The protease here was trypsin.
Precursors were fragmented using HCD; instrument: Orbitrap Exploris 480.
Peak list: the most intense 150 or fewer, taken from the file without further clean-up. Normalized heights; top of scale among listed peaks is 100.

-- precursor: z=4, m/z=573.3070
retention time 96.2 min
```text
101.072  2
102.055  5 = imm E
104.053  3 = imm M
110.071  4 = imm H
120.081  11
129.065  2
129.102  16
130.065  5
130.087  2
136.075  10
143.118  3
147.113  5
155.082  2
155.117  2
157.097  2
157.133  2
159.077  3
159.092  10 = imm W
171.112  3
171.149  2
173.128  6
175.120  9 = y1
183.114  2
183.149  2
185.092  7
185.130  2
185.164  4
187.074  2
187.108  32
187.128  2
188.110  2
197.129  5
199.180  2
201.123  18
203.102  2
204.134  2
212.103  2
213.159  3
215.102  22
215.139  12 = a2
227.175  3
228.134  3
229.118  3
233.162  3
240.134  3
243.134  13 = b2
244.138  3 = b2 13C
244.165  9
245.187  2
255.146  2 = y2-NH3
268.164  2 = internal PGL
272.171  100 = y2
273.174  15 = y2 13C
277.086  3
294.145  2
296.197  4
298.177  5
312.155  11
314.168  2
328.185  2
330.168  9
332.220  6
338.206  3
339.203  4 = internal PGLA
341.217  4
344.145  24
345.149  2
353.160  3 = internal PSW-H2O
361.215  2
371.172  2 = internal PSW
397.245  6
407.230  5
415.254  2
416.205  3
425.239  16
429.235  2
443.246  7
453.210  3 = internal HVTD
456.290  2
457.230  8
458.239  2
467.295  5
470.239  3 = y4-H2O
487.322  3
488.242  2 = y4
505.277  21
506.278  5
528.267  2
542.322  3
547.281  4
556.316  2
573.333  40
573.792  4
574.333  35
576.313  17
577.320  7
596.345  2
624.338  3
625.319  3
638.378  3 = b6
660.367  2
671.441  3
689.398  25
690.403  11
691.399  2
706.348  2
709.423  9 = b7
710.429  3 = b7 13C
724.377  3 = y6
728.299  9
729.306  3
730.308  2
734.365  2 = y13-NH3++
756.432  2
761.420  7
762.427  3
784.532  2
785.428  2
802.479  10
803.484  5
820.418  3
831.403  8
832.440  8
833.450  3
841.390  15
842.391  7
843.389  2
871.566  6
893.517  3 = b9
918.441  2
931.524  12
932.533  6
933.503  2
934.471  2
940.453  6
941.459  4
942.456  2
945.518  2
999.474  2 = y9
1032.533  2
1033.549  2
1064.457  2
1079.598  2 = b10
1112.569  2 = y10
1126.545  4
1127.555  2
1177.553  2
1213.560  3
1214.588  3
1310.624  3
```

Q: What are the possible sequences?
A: IEKPGLAPSWVLGSMHVTDPR (secure)

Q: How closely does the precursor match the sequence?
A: Error +2.1 ppm vs. calculated m/z 573.3058.

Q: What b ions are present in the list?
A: b2, b6, b7, b9 and b10.